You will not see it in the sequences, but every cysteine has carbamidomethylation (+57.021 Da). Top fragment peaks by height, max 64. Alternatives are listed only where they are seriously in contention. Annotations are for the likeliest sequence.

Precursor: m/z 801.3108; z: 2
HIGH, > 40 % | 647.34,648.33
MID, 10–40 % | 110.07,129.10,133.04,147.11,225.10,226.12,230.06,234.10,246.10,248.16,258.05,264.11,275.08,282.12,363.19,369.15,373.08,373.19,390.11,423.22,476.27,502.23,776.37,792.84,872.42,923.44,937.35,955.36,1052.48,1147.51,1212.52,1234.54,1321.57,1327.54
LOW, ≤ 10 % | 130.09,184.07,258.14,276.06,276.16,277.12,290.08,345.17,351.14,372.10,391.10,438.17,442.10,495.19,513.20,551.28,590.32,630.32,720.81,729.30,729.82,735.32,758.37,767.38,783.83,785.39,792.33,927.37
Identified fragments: 647.34 is y(6), 248.16 is y(2), 923.44 is y(8), 390.11 is b(3), 363.19 is y(3), 776.37 is y(7), 133.04 is a(1), 275.08 is b(2), 147.11 is y(1), 1327.54 is y(11), 373.08 is b(3)-NH3, 1052.48 is y(9), 1212.52 is y(10), 129.10 is y(1)-H2O, 476.27 is y(4), 258.05 is b(2)-NH3, 130.09 is y(1)-NH3, 758.37 is y(7)-H2O, 372.10 is b(3)-H2O, 345.17 is y(3)-H2O, 590.32 is y(5)
Match: CNDCEFEGNLDTK (firm, 99%)
Mods: only the fixed ones; Elemental formula: C63H96N18O27S2; Theoretical neutral mass: 1600.6134 Da; Precursor error: -3.9 ppm; Intensity explained: 39%; Cleavages seen: 11 of 12; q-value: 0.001; From protein: Hydrogenase maturation factor HypA (hypA, Q6M0H0); Position in protein: 78-90; Precursor neutral mass: 1600.607 Da; Cleavage: one end was not made by the enzyme

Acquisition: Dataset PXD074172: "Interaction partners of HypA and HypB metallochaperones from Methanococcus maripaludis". organism=Methanococcus maripaludis. The sample: material: Strep-Tactin affinity-purified protein complexes. Proteins were cut into peptides with trypsin. Tandem mass spectra were obtained on Orbitrap Fusion Lumos.